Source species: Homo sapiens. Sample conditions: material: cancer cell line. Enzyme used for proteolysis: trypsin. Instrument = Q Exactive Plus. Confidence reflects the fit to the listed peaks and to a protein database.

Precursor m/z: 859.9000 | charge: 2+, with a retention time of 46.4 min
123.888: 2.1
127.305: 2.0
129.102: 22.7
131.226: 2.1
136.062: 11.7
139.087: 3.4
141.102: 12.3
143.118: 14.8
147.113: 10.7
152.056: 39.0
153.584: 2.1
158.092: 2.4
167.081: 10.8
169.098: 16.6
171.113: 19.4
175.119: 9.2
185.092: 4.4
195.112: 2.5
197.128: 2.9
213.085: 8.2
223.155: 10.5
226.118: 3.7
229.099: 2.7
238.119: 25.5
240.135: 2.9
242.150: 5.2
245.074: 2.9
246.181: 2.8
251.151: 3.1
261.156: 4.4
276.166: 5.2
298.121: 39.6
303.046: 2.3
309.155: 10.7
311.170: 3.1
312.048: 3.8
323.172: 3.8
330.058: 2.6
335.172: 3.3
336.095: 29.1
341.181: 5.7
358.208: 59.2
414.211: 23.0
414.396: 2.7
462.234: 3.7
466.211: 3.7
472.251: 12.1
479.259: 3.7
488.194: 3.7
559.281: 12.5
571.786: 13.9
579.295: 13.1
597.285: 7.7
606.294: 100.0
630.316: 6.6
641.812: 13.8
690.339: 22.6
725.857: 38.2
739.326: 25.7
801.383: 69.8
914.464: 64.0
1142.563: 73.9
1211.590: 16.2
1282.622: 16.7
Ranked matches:
  GIAPAS[Phospho]PMLGNASNPNK	99%
Chemical formula: C69H116N21O26PS
Theoretical neutral mass: 1717.7859 Da
Precursor error: -0.2 ppm
Share of listed intensity explained: 71%
Backbone bonds with an ion: 11 of 16
Protein: MAP/microtubule affinity-regulating kinase 3 (MARK3, P27448)
Protein positions: 464-480
Species: Homo sapiens
Observed mass: 1717.785 Da
What each peak is: 129.10 is y(1)-H2O; 141.10 is internal AP-CO; 143.12 is a(2); 147.11 is y(1); 169.10 is internal AP; 171.11 is b(2); 229.10 is internal PM; 240.14 is internal APA; 242.15 is b(3); 261.16 is y(2); 336.10 is internal PAS[Phospho]; 341.18 is y(3)-NH3; 358.21 is y(3); 472.25 is y(4); 479.26 is b(6)-H3PO4; 559.28 is y(5); 571.79 is y(11)++; 606.29 is y(12)-H3PO4++; 630.32 is y(6); 641.81 is y(13)-H3PO4++; 690.34 is y(14)-H3PO4++; 725.86 is y(15)-H3PO4++; 739.33 is y(14)++; 801.38 is y(8); 914.46 is y(9); 1142.56 is y(11); 1211.59 is y(12)-H3PO4; 1282.62 is y(13)-H3PO4